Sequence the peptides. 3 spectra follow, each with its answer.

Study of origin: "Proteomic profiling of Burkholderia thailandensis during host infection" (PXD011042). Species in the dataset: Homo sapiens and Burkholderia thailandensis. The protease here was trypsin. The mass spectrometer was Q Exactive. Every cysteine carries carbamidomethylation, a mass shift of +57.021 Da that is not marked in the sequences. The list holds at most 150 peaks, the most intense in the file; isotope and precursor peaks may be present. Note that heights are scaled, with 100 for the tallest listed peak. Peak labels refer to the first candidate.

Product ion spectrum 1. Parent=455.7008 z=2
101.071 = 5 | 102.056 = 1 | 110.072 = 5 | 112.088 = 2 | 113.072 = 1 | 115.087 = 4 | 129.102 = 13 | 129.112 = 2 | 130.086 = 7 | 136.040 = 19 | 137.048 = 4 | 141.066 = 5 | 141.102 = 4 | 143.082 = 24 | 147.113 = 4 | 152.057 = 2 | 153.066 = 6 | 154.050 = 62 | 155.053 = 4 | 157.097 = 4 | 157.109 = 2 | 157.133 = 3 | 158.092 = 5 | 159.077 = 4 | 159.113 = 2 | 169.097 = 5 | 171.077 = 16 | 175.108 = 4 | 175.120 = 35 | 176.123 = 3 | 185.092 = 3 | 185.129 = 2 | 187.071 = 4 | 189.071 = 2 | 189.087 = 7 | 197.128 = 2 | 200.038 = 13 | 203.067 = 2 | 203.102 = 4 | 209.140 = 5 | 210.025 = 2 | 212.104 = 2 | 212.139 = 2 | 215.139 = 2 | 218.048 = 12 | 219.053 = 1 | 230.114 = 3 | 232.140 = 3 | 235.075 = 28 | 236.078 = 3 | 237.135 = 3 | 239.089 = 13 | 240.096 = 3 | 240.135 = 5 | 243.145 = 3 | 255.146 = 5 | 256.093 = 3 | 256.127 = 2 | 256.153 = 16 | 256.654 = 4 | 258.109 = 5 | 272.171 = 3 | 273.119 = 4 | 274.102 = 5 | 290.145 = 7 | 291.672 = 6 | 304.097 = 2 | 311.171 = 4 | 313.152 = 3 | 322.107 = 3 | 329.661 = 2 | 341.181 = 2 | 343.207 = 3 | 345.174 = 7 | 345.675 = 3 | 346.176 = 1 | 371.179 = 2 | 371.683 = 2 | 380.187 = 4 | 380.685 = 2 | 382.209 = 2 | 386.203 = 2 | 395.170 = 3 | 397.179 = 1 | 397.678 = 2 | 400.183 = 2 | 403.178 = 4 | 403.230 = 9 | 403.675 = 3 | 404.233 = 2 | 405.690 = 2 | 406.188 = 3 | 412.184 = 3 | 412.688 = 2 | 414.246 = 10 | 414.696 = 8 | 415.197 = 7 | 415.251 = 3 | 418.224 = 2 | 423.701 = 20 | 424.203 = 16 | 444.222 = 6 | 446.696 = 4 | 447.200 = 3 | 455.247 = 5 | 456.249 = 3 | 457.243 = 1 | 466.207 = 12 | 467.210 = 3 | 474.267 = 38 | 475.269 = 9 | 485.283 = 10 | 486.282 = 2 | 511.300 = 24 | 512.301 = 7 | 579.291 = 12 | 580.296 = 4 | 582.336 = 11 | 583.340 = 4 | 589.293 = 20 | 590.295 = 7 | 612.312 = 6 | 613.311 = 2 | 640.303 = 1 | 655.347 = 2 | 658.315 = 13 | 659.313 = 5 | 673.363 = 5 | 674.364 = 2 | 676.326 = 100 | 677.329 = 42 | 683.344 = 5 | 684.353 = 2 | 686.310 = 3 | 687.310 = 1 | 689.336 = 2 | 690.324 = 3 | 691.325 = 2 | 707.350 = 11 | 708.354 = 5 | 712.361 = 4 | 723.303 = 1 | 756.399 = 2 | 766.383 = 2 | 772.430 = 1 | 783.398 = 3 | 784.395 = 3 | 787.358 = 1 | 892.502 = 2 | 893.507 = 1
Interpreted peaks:
- y1 +R, 175.12
- y2 +D, 290.15
- y3 +L, 403.23
- y4 +A, 474.27
- y5 +D, 589.29
- y6 +S, 676.33
- y7^2 +M(+15.99), 412.18
- b2 +SM(+15.99), 235.08
- b3 +S, 322.11
- y1-H2O, 157.11
- y1-NH3, 158.09
- y2-NH3, 273.12
- y3-NH3, 386.20
- y6-H2O, 658.32
- y6-H2O^2, 329.66
- y7-CH4SO^2, 380.19
- y7-H2O^2, 403.18
- b2-CH4SO, 171.08
- b3-CH4SO, 258.11
- b3-H2O, 304.10
- precursor-CH4SO^2, 423.70
- precursor-H2O^2, 446.70
- SDA-H2O internal, 256.09
- SDA internal, 274.10
- imm R-NH3, 112.09
- imm R, 129.11
- y1 M+1, 176.12
- b2 M+1, 236.08
- y7-CH4SO^2 M+1, 380.69
- y3 M+1, 404.23
- y7^2 M+1, 412.69
- precursor-CH4SO^2 M+1, 424.20
- precursor-H2O^2 M+1, 447.20
- y4 M+1, 475.27
- y5 M+1, 590.30
- y6-H2O M+1, 659.31
- y6 M+1, 677.33
Peptide call: SM(+15.99)SDALDR - 99%
Modified residues: oxidation on M2 | Formula: C34H59N11O16S | Protein's organism: Burkholderia thailandensis | Observed mass: 909.387 Da

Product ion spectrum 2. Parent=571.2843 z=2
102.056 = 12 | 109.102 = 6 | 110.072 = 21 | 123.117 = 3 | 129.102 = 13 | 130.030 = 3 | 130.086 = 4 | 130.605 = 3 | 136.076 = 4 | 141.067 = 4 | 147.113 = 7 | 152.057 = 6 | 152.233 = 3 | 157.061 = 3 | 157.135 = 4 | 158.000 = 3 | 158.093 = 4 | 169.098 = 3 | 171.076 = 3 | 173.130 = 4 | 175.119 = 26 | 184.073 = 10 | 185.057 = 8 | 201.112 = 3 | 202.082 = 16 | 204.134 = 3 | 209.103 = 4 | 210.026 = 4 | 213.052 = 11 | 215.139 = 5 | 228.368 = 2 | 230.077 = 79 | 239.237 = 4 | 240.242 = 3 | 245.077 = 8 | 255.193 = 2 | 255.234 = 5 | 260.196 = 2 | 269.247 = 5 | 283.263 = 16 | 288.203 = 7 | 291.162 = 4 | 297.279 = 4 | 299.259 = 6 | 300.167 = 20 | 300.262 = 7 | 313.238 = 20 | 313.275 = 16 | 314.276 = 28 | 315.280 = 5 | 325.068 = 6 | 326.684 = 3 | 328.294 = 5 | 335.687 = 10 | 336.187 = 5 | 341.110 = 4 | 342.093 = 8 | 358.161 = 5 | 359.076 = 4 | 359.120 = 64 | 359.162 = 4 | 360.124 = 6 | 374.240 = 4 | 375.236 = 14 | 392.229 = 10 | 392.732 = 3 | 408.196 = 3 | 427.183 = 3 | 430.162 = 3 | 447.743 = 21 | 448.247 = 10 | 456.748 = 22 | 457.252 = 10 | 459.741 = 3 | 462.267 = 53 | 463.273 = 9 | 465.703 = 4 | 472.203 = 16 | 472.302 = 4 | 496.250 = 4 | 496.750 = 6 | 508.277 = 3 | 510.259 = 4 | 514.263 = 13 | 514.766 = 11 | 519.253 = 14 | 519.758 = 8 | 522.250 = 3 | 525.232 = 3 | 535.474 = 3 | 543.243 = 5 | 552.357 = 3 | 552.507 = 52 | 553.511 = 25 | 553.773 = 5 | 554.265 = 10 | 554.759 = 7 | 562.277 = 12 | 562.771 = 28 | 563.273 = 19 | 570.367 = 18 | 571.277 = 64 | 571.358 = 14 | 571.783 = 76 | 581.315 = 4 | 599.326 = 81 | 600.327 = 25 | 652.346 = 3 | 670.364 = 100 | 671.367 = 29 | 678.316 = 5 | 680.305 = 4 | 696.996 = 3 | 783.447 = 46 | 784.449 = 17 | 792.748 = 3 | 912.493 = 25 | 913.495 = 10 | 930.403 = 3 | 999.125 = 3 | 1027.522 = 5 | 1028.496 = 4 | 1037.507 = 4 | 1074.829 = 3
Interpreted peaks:
- y1 +R, 175.12
- y2 +I, 288.20
- y3 +S, 375.24
- y4 +S, 462.27
- y5 +H, 599.33
- y5^2, 300.17
- y6 +A, 670.36
- y6^2, 335.69
- y7 +L, 783.45
- y7^2, 392.23
- y8 +E, 912.49
- y8^2, 456.75
- y9 +D, 1027.52
- y9^2, 514.26
- b2 +ND, 230.08
- b3 +E, 359.12
- b4 +L, 472.20
- b5 +A, 543.24
- b6 +H, 680.31
- y1-NH3, 158.09
- y5-H2O, 581.32
- y5-H2O^2, 291.16
- y6-H2O^2, 326.68
- y8-H2O^2, 447.74
- b2-NH3, 213.05
- b3-H2O, 341.11
- b3-NH3, 342.09
- b5-H2O, 525.23
- a2, 202.08
- precursor-H2O^2, 562.28
- precursor-NH3^2, 562.77
- AH internal, 209.10
- DE internal, 245.08
- DEL internal, 358.16
- imm E, 102.06
- imm H, 110.07
- y6^2 M+1, 336.19
- b3 M+1, 360.12
- y7^2 M+1, 392.73
- y8-H2O^2 M+1, 448.25
- y8^2 M+1, 457.25
- y4 M+1, 463.27
- y9^2 M+1, 514.77
- precursor-NH3^2 M+1, 563.27
- y5 M+1, 600.33
- y6 M+1, 671.37
- y7 M+1, 784.45
- y8 M+1, 913.50
Peptide call: NDELAHSSIR - 99%
Modified residues: none | Formula: C46H76N16O18 | Protein's organism: Burkholderia thailandensis | Observed mass: 1140.554 Da

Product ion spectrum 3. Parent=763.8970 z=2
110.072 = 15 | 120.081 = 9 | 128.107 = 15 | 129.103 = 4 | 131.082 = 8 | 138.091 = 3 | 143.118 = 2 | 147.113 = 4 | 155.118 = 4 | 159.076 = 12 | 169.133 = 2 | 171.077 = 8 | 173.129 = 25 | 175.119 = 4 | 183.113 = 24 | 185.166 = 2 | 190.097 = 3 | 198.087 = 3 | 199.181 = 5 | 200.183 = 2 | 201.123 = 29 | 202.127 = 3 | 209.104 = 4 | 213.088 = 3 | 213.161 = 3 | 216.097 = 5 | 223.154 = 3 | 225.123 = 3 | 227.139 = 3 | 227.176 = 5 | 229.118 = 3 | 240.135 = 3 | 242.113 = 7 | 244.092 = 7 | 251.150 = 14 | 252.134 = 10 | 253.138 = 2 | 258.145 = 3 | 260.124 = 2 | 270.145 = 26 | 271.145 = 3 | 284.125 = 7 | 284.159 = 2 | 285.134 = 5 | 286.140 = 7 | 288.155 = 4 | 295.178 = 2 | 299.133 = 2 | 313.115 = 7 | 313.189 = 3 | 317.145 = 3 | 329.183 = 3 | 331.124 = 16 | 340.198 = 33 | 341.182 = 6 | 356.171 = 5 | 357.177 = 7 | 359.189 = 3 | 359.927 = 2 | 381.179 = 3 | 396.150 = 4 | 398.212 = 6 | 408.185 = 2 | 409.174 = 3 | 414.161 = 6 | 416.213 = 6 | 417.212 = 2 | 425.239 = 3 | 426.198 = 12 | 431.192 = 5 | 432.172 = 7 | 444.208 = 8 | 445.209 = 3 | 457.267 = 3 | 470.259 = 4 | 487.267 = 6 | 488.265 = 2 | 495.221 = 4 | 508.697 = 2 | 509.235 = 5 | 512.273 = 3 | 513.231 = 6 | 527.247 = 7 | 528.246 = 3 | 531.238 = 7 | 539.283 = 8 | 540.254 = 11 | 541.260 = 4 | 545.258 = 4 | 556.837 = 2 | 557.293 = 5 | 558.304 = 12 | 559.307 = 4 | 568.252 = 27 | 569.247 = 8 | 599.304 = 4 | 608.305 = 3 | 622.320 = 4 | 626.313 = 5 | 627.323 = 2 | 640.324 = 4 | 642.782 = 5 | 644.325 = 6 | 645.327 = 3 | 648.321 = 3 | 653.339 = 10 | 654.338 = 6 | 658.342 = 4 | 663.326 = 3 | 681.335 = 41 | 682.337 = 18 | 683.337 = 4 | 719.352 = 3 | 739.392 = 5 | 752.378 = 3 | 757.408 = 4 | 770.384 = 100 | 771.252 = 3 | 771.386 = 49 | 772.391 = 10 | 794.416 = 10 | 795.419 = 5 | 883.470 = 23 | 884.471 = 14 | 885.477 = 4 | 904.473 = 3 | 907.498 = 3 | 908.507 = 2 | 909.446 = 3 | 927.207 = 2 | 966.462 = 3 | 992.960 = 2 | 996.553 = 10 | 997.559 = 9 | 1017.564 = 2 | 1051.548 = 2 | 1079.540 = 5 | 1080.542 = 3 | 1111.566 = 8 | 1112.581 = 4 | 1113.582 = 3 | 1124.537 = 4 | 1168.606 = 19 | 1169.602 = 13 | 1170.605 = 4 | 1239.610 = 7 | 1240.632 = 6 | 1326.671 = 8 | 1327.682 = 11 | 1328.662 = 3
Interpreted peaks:
- y3 +HLA, 340.20
- y4 +F, 487.27
- y5 +A, 558.30
- y7 +PD, 770.38
- y8 +L, 883.47
- y9 +L, 996.55
- y11 +GD, 1168.61
- y13 +SA, 1326.67
- b2 +VT, 201.12
- b3 +S, 288.16
- b4 +A, 359.19
- b5 +G, 416.21
- b6 +D, 531.24
- b7 +L, 644.33
- b8 +L, 757.41
- y7-H2O, 752.38
- b2-H2O, 183.11
- b3-H2O, 270.15
- b4-H2O, 341.18
- b6-H2O, 513.23
- b7-H2O, 626.31
- b8-H2O, 739.39
- a2, 173.13
- SA-CO internal, 131.08
- SA internal, 159.08
- SAG-H2O internal, 198.09
- LL-CO internal, 199.18
- PD internal, 213.09
- SAG internal, 216.10
- HL-CO internal, 223.15
- LL internal, 227.18
- DL internal, 229.12
- TSA-H2O internal, 242.11
- AGD internal, 244.09
- HL internal, 251.15
- TSA internal, 260.12
- PDA internal, 284.13
- FH internal, 285.13
- GDL internal, 286.14
- TSAG internal, 317.15
- SAGD internal, 331.12
- AFH internal, 356.17
- AGDL internal, 357.18
- PDAF internal, 431.19
- PDAFH internal, 568.25
- PDAFHL internal, 681.34
- imm H, 110.07
- imm F, 120.08
- b2 M+1, 202.13
- y5 M+1, 559.31
- b7 M+1, 645.33
- PDAFHL internal M+1, 682.34
- PDAFHL internal M+2, 683.34
- y7 M+1, 771.39
- y7 M+2, 772.39
- y8 M+1, 884.47
- y8 M+2, 885.48
- y9 M+1, 997.56
- y11 M+1, 1169.60
- y11 M+2, 1170.61
- y13 M+1, 1327.68
Peptide call: VTSAGDLLPDAFHLA - 99%
Modified residues: none | Formula: C69H107N17O22 | Protein's organism: Burkholderia thailandensis | Observed mass: 1525.779 Da